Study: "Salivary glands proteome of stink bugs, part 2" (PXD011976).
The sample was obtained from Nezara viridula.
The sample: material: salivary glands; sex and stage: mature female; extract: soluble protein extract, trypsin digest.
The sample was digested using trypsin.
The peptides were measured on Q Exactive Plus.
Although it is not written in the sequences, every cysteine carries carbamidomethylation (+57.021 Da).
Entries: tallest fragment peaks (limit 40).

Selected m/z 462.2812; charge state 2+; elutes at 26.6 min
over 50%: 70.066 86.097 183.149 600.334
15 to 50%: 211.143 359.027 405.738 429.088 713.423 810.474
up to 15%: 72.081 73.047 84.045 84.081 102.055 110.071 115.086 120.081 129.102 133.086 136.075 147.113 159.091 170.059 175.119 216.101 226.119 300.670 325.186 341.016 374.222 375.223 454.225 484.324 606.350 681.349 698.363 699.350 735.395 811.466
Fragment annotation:
147.113  y1
375.223  y3
600.334  y5
300.670  y5++
713.423  y6
810.474  y7
405.738  y7++
211.143  b2
129.102  y1-H2O
183.149  a2
226.119  internal PQ
325.186  internal PQV
454.225  internal PQVE
70.066  imm. P
72.081  imm. V
84.045  imm. E-H2O
84.081  imm. K-NH3
86.097  imm. L/I
102.055  imm. E
Hits:
* LPLPQVEK - firm, 99%
PTMs: none | Error: -1.0 ppm | Bond coverage: 5 of 7 | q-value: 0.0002 | From protein: PCI domain-containing protein (NEZAVI_LOCUS12816, A0A9P0MVV3) | Location: 350-357 | Precursor neutral mass: 922.548 Da